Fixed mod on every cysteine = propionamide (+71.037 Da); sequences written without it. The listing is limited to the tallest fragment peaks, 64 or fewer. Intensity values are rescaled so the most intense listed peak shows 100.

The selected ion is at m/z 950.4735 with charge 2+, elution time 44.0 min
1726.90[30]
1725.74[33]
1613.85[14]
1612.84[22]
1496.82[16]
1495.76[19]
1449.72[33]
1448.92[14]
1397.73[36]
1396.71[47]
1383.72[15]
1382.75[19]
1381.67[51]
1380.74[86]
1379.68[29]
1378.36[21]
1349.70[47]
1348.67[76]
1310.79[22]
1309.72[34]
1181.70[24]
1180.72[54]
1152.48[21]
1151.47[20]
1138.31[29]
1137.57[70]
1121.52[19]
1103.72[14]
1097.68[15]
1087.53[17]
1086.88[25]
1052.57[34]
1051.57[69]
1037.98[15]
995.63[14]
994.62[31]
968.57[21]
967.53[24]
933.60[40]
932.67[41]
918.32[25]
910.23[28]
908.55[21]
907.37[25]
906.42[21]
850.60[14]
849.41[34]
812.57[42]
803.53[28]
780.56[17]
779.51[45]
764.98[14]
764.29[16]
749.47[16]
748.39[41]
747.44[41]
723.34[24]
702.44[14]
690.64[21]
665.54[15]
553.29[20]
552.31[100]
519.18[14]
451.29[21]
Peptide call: LYQVSEEGSQNITYIR
Assignment confidence: 99%
Close rivals: none in contention
Mods: none | Mass error: -2.6 ppm | Matched intensity: 58% | Cleavages seen: 13 of 15 | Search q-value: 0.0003
Explained peaks:
y3 451.29
y4 552.31
y4 isotope 553.29
y5 665.54
b6-H2O 702.44
y13++ 748.39
y6 779.51
y6 isotope 780.56
y14-H2O++ 803.53
y14++ 812.57
b7 849.41
b7 isotope 850.60
b8 906.42
y8 994.62
y8 isotope 995.63
y9 1051.57
y9 isotope 1052.57
b10 1121.52
y10 1180.72
y10 isotope 1181.70
y11 1309.72
y11 isotope 1310.79
b12 1348.67
b12 isotope 1349.70
y12-NH3 1379.68
y12 1396.71
y12 isotope 1397.73
b13 1449.72
y13 1495.76
y13 isotope 1496.82
b14 1612.84
b14 isotope 1613.85
b15 1725.74
b15 isotope 1726.90

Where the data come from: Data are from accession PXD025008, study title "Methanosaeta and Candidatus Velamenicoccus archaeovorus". Recorded for this sample: run type: fraction series; organism: Methanosaeta and Candidatus Velamenicoccus archaeovorus (enrichment culture); material: cells; medium: methanogenic medium with limonene as carbon source; fraction: gel slice 02. The peptides come from proteins digested with trypsin. The spectra come from LTQ Orbitrap Velos, and fragmentation was by CID. Fragment masses are of low resolution, good to about 0.5 m/z.